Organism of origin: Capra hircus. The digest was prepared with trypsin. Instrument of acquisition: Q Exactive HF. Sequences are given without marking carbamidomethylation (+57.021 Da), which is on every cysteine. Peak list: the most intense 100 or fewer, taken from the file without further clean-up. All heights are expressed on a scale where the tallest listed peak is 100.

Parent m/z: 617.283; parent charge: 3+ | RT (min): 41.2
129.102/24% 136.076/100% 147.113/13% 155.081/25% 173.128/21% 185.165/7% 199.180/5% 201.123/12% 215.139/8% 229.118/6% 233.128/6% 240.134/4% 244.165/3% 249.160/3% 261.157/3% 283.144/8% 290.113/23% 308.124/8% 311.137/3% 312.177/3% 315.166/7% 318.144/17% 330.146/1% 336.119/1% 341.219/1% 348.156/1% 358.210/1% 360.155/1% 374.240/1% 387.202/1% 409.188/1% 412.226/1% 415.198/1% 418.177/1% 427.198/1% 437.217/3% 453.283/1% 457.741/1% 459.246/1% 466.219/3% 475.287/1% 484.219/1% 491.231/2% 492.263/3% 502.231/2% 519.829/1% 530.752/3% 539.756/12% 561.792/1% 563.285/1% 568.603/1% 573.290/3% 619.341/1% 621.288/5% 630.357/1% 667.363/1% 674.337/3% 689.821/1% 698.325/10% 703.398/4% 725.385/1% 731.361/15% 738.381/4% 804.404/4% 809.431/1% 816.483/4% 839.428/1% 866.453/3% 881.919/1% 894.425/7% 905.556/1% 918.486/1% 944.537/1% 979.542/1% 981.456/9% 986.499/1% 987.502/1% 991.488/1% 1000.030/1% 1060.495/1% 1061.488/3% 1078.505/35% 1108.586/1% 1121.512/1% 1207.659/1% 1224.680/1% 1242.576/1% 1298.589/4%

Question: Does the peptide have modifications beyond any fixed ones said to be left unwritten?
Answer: Negative.

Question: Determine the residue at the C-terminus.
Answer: Arginine (R)

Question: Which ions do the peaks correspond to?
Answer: 312.177 -> y2, 459.246 -> y3, 573.290 -> y4, 674.337 -> y5, 731.361 -> y6, 894.425 -> y7, 981.456 -> y8, 491.231 -> y8++, 1078.505 -> y9, 539.756 -> y9++, 621.288 -> y10++, 1298.589 -> y11, 698.325 -> y12++, 308.124 -> b3, 1060.495 -> y9-H2O, 1061.488 -> y9-NH3, 530.752 -> y9-H2O++, 290.113 -> b3-H2O, 155.081 -> PG internal, 283.144 -> YF-CO internal, 311.137 -> YF internal, 318.144 -> PGY internal, 330.146 -> YPS-H2O internal, 348.156 -> YPS internal, 415.198 -> PGYP internal, 502.231 -> PGYPS internal, 136.076 -> imm Y

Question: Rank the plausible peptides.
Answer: {"GSYFPGYPSYGTNFHR": "99%"}

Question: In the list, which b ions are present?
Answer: b3.

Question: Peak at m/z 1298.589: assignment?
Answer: That's y11 at m/z 1298.589, in other words the last 11 residues (GYPSYGTNFHR), charge 1+.

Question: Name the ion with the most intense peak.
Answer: The signal at m/z 136.076 corresponds to imm Y, namely the immonium ion of tyrosine.

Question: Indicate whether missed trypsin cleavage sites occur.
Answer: Zero.